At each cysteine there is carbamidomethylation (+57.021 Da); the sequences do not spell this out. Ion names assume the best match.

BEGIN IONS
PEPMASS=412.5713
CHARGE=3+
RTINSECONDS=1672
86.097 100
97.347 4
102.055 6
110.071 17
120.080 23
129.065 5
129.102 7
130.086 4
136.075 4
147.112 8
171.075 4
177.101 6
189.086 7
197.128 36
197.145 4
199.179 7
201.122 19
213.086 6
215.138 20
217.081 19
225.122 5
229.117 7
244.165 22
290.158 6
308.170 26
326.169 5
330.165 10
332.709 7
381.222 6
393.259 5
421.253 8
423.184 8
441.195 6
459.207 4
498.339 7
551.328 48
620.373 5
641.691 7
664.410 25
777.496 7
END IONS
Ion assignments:
y1+: 147.112
y2+: 244.165
y3+: 381.222
y5+: 551.328
y6+: 664.410
y6++: 332.709
y7+: 777.496
b4+: 459.207
y1-H2O+: 129.102
y1-NH3+: 130.086
b2-H2O+: 225.122
b3-H2O+: 326.169
b4-H2O+: 441.195
a1+: 102.055
a2+: 215.138
int TD-CO: 189.086
int DL-CO: 201.122
int TD: 217.081
int DL: 229.117
int GLH: 308.170
int LTD: 330.165
int LGLH: 421.253
imm(L/I): 86.097
imm(H): 110.071
Likeliest peptide: ELTDLLGLHPK
Confidence: confident
Modifications: none; Chemical formula: C56H94N14O17; Error: -0.1 ppm; Share of listed intensity explained: 74%; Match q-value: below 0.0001

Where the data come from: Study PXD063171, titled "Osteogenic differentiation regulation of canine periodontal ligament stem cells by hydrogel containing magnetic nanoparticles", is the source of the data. This one is from Canis lupus lupus. Sample details: material: periodontal ligament stem cells. The peptides come from proteins digested with trypsin. For these measurements the instrument was Q Exactive.